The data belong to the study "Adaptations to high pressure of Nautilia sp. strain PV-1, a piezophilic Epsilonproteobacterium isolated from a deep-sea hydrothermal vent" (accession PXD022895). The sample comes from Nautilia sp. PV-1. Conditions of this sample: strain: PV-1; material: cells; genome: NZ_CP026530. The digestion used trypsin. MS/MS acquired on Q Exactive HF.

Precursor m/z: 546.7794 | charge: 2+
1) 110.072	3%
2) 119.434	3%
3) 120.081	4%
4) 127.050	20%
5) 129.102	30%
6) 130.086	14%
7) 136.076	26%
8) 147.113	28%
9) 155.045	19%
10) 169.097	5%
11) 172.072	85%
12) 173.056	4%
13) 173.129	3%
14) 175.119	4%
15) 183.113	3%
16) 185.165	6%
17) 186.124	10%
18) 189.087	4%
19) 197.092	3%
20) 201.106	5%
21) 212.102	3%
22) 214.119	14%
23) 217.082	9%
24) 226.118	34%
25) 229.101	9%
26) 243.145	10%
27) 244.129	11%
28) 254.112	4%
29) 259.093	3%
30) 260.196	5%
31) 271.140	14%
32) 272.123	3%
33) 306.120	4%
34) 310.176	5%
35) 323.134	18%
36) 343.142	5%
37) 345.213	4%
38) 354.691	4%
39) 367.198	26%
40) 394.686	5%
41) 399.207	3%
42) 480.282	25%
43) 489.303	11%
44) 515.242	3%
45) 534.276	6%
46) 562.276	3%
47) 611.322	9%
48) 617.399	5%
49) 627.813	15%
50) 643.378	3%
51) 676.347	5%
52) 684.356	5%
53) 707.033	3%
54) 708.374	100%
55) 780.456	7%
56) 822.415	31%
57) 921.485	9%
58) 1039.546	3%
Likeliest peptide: GNVNPMLGYK
Probability: 99%
Elemental formula: C48H77N13O14S
Backbone bonds with an ion: 8 of 9
From protein: Homoserine dehydrogenase (NAMH_0468, B9L8C8)
Order taken from the database: G1-N2
Marked peaks: y1-H2O = 129.102; y1-NH3 = 130.086; imm. Y = 136.076; y1 = 147.113; b2-NH3 = 155.045; b2 = 172.072; int. NV-CO = 186.124; int. PM-CO = 201.106; int. NP = 212.102; int. NV = 214.119; int. PM = 229.101; a3 = 243.145; b3-NH3 = 254.112; b3 = 271.140; y2 = 310.176; int. NPM = 343.142; y6^2 = 354.691; y3 = 367.198; int. PMLG = 399.207; y4 = 480.282; y5 = 611.322; y6 = 708.374; y7 = 822.415; y8 = 921.485